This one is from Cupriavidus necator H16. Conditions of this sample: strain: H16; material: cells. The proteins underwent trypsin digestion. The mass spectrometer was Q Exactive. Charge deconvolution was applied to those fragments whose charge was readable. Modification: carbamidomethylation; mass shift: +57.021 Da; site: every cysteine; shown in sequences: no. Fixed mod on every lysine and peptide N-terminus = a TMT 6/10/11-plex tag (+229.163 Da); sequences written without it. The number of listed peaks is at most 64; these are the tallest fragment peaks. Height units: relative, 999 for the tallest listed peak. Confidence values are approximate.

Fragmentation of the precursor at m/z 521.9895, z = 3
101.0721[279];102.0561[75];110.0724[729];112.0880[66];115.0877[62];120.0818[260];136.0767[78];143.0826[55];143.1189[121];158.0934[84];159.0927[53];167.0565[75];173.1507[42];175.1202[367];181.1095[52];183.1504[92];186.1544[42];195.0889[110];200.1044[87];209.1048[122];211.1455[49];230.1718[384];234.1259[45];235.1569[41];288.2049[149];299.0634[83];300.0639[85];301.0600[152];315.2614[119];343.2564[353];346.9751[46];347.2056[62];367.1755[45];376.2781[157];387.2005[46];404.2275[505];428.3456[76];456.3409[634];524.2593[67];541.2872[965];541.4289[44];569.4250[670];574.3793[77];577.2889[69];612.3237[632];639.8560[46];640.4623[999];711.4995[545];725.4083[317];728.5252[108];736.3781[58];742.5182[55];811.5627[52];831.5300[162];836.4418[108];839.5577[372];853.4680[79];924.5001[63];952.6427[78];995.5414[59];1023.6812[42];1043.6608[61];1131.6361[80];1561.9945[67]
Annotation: 175.1202 = y1, 347.2056 = y3, 404.2275 = y4, 541.2872 = y5, 612.3237 = y6, 725.4083 = y7, 853.4680 = y8, 924.5001 = y9, 995.5414 = y10, 343.2564 = b1, 456.3409 = b2, 569.4250 = b3, 640.4623 = b4, 711.4995 = b5, 839.5577 = b6, 952.6427 = b7, 1023.6812 = b8, 158.0934 = y1-NH3, 387.2005 = y4-NH3, 524.2593 = y5-NH3, 836.4418 = y8-NH3, 315.2614 = a1, 428.3456 = a2, 541.4289 = a3, 811.5627 = a6, 115.0877 = internal AA-CO, 143.0826 = internal AA, 181.1095 = internal AH-CO, 195.0889 = internal HG, 200.1044 = internal AQ, 209.1048 = internal AH, 367.1755 = internal AHGT, 101.0721 = imm Q, 110.0724 = imm H, 112.0880 = imm R-NH3, 230.1718 = intact tag
Candidate peptides:
- LIIAAQLAHGTAR | confident
Modifications: only the fixed ones; Theoretical neutral mass: 1562.9460 Da; Error: +0.5 ppm; Cleavages seen: 11 of 12; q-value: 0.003; Protein's organism: Cupriavidus necator; Measured neutral mass: 1562.947 Da; Order not fixed by the main ion series: T11-A12